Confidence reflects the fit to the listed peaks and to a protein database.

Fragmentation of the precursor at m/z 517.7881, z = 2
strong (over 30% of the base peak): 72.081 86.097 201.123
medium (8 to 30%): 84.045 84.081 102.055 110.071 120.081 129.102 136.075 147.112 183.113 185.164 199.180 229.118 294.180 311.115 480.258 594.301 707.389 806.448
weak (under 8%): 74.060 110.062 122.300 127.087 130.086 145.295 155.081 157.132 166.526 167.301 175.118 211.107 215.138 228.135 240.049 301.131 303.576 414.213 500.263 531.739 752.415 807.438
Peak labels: 147.112 = y(1); 294.180 = y(2); 480.258 = y(3); 594.301 = y(4); 707.389 = y(5); 806.448 = y(6); 229.118 = b(2); 129.102 = y(1)-H2O; 130.086 = y(1)-NH3; 211.107 = b(2)-H2O; 102.055 = a(1); 201.123 = a(2); 228.135 = int. LN; 301.131 = int. NW; 414.213 = int. LNW; 72.081 = imm(V); 84.045 = imm(E-H2O); 84.081 = imm(K-NH3); 86.097 = imm(L/I); 120.081 = imm(F)
Peptide call: EVVLNWFK
Chance of being right: 0.99
Formula: C51H75N11O12 | Matched intensity: 72% | Bond coverage: 6 of 7 | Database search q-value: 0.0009 | Protein match: Aminopeptidase N (ANPEP, P79098) | Residues: 955-962 | Organism: Bos taurus | Measured neutral mass: 1033.562 Da | Residues the ladder does not order: E1-V2

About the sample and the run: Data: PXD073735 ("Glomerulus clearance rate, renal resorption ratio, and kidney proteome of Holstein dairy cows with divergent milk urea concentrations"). The sample is from Bos taurus. The study asks why Holstein dairy cows with high milk urea concentrations have lower renal clearance of urea, uric acid and creatinine. It compares renal clearance and the kidney cortex and medulla proteome of 9 high-milk-urea cows with 9 low-milk-urea cows kept on the same diet. Sample conditions: strain: German Holstein; material: kidney cortex and medulla; medium: total mixed ration, 15% crude protein. The enzyme used for digestion was trypsin. MS/MS acquired on Q Exactive HF.